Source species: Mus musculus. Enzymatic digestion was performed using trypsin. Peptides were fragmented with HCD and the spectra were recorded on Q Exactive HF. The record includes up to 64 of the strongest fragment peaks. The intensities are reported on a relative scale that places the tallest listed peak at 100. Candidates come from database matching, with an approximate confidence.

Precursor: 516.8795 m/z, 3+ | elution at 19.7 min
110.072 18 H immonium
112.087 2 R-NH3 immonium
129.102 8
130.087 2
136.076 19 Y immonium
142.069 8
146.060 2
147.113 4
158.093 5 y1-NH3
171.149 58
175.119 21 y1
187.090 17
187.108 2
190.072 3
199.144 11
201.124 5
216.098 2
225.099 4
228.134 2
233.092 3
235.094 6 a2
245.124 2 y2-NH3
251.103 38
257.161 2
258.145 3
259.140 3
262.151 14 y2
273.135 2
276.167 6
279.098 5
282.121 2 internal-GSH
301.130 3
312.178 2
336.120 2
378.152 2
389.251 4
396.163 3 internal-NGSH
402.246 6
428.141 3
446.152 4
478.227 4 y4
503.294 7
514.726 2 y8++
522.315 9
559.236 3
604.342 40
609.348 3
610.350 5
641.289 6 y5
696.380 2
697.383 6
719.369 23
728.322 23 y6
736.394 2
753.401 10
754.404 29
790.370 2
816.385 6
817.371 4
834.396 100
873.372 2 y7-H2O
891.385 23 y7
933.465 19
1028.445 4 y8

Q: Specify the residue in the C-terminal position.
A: Arginine, i.e. R.

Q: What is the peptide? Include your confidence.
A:
1. MMNGSHYSYSESR | 0.99
Probable second peptide in the scan: VVDDTNITR, charge 2, m/z 516.77; its peaks: b2 = 199.144, y2 = 276.167, y3 = 389.251, y4 = 503.294, y5 = 604.342, y6 = 719.369, y7 = 834.396, y8 = 933.465